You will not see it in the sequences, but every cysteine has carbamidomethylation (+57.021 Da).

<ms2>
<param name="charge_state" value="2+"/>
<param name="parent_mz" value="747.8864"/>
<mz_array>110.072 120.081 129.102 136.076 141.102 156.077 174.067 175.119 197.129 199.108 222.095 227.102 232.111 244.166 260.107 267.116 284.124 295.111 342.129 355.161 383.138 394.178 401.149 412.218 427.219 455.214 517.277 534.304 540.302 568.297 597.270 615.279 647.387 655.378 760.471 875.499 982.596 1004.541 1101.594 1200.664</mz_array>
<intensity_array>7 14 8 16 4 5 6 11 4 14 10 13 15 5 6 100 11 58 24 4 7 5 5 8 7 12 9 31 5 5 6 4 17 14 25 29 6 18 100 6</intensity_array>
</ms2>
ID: MYVPEDILPVYR
Reliability: confident
Competing matches: n/a
Formula: C70H107N15O19S; Theoretical neutral mass: 1493.7588 Da; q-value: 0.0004; Protein match: Pyridoxal kinase (LOC118269216, A0A2H1V1A9); Protein positions: 123-134; Organism: Spodoptera frugiperda; Residues whose order the peaks leave open: M1-Y2, P9-Y11
Fragment annotation:
- immonium Y, 136.076
- y1, 175.119
- int VP, 197.129
- int PE-CO, 199.108
- int PE, 227.102
- a2, 267.116
- b2, 295.111
- int PED, 342.129
- b3, 394.178
- int PEDI, 455.214
- y4-NH3, 517.277
- y4, 534.304
- int PEDIL, 568.297
- y5, 647.387
- y6, 760.471
- y7, 875.499
- y8, 1004.541
- y9, 1101.594
- y10, 1200.664

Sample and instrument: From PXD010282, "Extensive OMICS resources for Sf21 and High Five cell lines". Species listed for the study: Spodoptera frugiperda and Trichoplusia ni. Conditions of this sample: strain: Sf21; material: cells; extract: tryptic peptides, high pH reversed-phase prefractionated; method: MaxQuant Andromeda peak list, HCD FTMS. Peptides were generated by digestion with trypsin. The peak lists were processed by MaxQuant, which moves fragments of known charge to their 1+ m/z.